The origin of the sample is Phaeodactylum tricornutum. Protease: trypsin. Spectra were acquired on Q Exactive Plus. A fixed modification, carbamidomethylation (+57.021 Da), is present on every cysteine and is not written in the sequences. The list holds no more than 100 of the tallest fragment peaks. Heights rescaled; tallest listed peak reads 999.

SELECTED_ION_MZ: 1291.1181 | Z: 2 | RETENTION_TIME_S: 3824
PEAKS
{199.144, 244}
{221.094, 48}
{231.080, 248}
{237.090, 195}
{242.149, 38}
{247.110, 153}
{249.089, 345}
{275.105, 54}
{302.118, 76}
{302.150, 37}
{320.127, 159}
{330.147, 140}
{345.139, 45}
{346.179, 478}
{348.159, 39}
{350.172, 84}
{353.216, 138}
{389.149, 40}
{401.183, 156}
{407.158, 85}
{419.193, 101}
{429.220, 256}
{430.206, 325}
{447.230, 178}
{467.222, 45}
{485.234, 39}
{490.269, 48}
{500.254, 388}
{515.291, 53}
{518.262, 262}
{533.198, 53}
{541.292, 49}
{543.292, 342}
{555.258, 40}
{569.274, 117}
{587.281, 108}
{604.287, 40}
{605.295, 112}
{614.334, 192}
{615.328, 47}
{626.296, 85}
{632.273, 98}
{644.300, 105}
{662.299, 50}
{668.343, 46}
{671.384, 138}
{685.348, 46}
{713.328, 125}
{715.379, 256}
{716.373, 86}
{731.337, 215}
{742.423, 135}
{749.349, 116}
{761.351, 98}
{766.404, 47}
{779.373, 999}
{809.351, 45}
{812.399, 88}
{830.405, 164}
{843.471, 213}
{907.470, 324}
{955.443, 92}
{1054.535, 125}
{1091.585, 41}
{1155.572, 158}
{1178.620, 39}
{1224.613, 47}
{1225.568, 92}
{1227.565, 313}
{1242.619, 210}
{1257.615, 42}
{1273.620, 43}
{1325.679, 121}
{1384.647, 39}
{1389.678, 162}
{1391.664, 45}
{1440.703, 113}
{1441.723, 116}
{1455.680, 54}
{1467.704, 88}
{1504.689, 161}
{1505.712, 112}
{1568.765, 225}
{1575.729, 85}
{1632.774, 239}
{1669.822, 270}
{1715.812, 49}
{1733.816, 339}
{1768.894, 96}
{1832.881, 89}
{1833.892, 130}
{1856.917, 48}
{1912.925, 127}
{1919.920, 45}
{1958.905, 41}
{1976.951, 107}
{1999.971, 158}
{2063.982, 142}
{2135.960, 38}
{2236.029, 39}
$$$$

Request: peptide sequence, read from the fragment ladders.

The precursor has m/z 1291.1181 and charge 2+, which gives a neutral mass of 2580.222 Da.

The y ions, taken from the C-terminus, build up from water plus a proton (19.018):
y2 237.090: +218.072 = perhaps A + M(+15.99), or M + S (order unknown)
y3 350.172: +113.082 = L/I
y ion 779.373: +429.201 = a gap, left open
y ion 907.470: +128.097 = K
y ion 1054.535: +147.065 = F
y ion 1155.572: +101.037 = T
y ion 1242.619: +87.047 = S
y ion 1389.678: +147.059 = F
y ion 1504.689: +115.011 = D
y ion 1575.729: +71.040 = A
y ion 1733.816: +158.087 = perhaps A + S, or G + T (order unknown)
y ion 1832.881: +99.065 = V
y ion 1919.920: +87.039 = S
y ion 1976.951: +57.031 = G
y ion 2063.982: +87.031 = S
Interval from the last y ion to the full peptide (MH+): 517.25 = a gap, left open

b series | from N-terminus | start H+ (1.007):
b2 199.144: +198.137 = a mass that would fit V + V
b3 346.179: +147.035 = M(+15.99)
b4 447.230: +101.051 = T
b5 518.262: +71.032 = A
b6 605.295: +87.033 = S
b8 749.349: +144.054 = perhaps G + S (order unknown)

So far the sequence reads [198.137 Da]M[Oxidation]TASGSV[158.087 Da]ADFSTFK[429.201 Da]L[218.072 Da], with masses in place of the unread parts. L stands for leucine or isoleucine, which have the same mass.

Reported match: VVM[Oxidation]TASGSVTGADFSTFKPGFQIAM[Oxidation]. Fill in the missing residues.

198.137 = VV (calculated 198.137)
158.087 = TG (calculated 158.069)
429.201 = PGFQ (calculated 429.201)
218.072 = AM[Oxidation] (calculated 218.073)
Its calculated mass is 2580.224 Da, and the precursor gives 2580.222.

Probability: 99%
Explained peaks: 237.090 is y(2)+ +AM[Oxidation] | 350.172 is y(3)+ +I | 779.373 is y(7)+ | 907.470 is y(8)+ +K | 1054.535 is y(9)+ +F | 1155.572 is y(10)+ +T | 1242.619 is y(11)+ +S | 1389.678 is y(12)+ +F | 1504.689 is y(13)+ +D | 1575.729 is y(14)+ +A | 1632.774 is y(15)+ +G | 1733.816 is y(16)+ +T | 1832.881 is y(17)+ +V | 1919.920 is y(18)+ +S | 1976.951 is y(19)+ +G | 2063.982 is y(20)+ +S | 2236.029 is y(22)+ +TA | 199.144 is b(2)+ +VV | 346.179 is b(3)+ +M[Oxidation] | 447.230 is b(4)+ +T | 518.262 is b(5)+ +A | 605.295 is b(6)+ +S | 749.349 is b(8)+ +GS | 715.379 is y(7)-CH4SO+ | 843.471 is y(8)-CH4SO+ | 1091.585 is y(10)-CH4SO+ | 1178.620 is y(11)-CH4SO+ | 1224.613 is y(11)-H2O+ | 1325.679 is y(12)-CH4SO+ | 1440.703 is y(13)-CH4SO+ | 1568.765 is y(15)-CH4SO+ | 1669.822 is y(16)-CH4SO+ | 1715.812 is y(16)-H2O+ | 1768.894 is y(17)-CH4SO+ | 1958.905 is y(19)-H2O+ | 1999.971 is y(20)-CH4SO+ | 429.220 is b(4)-H2O+ | 500.254 is b(5)-H2O+ | 587.281 is b(6)-H2O+ | 644.300 is b(7)-H2O+ | 685.348 is b(8)-CH4SO+ | 731.337 is b(8)-H2O+ | 830.405 is b(9)-H2O+ | 490.269 is a(5)+ | 221.094 is internal M[Oxidation]T-CO | 231.080 is internal M[Oxidation]T-H2O | 242.149 is internal QI | 247.110 is internal VM[Oxidation] | 249.089 is internal M[Oxidation]T | 302.118 is internal M[Oxidation]TA-H2O | 302.150 is internal PGF | 320.127 is internal M[Oxidation]TA | 330.147 is internal VM[Oxidation]T-H2O | 345.139 is internal TGAD | 348.159 is internal VM[Oxidation]T | 407.158 is internal M[Oxidation]TAS | 419.193 is internal VM[Oxidation]TA | 430.206 is internal PGFQ | 543.292 is internal PGFQI | 1833.892 is y(17)+ isotope